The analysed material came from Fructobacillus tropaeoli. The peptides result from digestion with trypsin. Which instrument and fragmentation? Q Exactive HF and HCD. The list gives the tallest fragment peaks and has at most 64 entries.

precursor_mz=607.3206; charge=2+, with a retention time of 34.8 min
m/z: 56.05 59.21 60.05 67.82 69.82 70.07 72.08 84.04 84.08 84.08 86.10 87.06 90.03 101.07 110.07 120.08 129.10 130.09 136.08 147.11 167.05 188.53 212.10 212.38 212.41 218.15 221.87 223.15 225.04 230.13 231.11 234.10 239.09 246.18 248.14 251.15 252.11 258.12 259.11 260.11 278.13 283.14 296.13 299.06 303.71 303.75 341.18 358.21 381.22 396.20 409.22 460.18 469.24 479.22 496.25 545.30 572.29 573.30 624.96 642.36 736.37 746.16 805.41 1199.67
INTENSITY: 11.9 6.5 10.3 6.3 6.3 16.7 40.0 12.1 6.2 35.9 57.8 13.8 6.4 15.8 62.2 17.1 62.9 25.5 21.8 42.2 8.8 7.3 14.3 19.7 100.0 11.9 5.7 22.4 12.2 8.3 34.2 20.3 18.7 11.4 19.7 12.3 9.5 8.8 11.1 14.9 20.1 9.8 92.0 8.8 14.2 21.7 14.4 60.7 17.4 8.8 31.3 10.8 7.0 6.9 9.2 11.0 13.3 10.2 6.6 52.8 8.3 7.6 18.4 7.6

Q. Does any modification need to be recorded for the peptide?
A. No, there is none to report.

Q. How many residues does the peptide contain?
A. Peptide length = 11 residues.

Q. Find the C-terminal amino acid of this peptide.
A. Lysine, symbol K.

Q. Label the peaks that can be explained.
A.
296.13	b(3)
129.10	y(1)-18
110.07	immonium H
86.10	immonium L/I
642.36	y(6)
147.11	y(1)
72.08	immonium V
84.08	immonium K-17
409.22	b(4)
130.09	y(1)-17
136.08	immonium Y
278.13	b(3)-18
805.41	y(7)
381.22	a(4)
70.07	immonium P
101.07	immonium Q
87.06	immonium N
572.29	b(5)
84.04	immonium Q-17
246.18	y(2)
545.30	y(5)
283.14	int PGQ
496.25	int PGQNV

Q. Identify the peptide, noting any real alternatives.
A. GTHIYPGQNVK - confident

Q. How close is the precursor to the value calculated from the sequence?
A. The calculated m/z comes out at 607.3198, for an error of +1.3 ppm.

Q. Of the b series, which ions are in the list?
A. b3, b4 and b5.